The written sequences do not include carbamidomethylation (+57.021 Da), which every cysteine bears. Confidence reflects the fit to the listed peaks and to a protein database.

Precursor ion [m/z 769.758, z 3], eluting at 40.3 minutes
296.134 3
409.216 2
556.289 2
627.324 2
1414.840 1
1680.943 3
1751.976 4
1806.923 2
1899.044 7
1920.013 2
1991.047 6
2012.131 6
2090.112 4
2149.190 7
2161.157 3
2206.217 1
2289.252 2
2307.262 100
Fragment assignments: 296.13: b3 | 409.22: b4 | 556.29: b5 | 627.32: b6 | 1414.84: y13 | 1680.94: y15 | 1751.98: y16 | 1806.92: b16 | 1899.04: y17 | 1920.01: b17 | 1991.05: b18 | 2012.13: y18 | 2090.11: b19 | 2149.19: y19 | 2161.16: b20 | 2206.22: y20 | 2307.26: prec
Putative peptide: TGHLFAHELYGVRPDIIAVAK
ID confidence: 0.99
Modified residues: none; Elemental formula: C107H167N29O28; Calculated monoisotopic mass: 2306.2535 Da; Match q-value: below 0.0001; Protein: Acetylornithine aminotransferase 1 (argD1, Q9AAL3); Protein positions: 222-242; Taxon: Caulobacter vibrioides; Residues the ladder does not order: H7-E8, L9-I16

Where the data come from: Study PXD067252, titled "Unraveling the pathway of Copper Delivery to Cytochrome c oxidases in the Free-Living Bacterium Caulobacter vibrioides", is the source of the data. Organism of origin: Caulobacter vibrioides NA1000. The sample: strain: NA1000; material: whole cells. The protease used was trypsin. Data were collected on timsTOF Pro.